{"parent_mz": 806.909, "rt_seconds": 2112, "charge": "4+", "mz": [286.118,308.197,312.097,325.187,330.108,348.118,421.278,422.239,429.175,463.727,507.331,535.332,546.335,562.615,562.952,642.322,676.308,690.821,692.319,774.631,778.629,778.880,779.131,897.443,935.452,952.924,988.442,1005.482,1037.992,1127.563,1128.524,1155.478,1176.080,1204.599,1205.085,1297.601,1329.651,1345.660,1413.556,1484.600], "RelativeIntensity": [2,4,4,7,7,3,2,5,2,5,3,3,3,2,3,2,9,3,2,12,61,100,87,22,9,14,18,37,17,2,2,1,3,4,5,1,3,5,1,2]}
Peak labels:
- y6, 676.308
- y8++, 463.727
- y15+++, 562.615
- y21++, 1127.563
- y22++, 1176.080
- y23++, 1204.599
- y26++, 1345.660
- y26+++, 897.443
- y27+++, 935.452
- y29+++, 1005.482
- b3, 308.197
- b4, 421.278
- b5, 535.332
- a5, 507.331
- internal PLN, 325.187
- internal PPLN, 422.239
- y15+++ M+1, 562.952
ID: IPPLNPGQGPGPNKGDTRGPPNHHLGPMSER
Match confidence: strong
Alternatives: none
Modifications: none
Molecular formula: C138H218N46O42S
Species: Mus musculus
Order taken from the database: I1-P2, P6-Q8, G11-D16, T17-H23, H24-L25, G26-R31

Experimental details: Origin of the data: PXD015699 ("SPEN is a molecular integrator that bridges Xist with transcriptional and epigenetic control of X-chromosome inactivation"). The sample comes from Mus musculus. The sample: material: nuclear extract; extract: GFP-trap immunoprecipitate. The peptides result from digestion with trypsin. Setup: Q Exactive HF-X, HCD.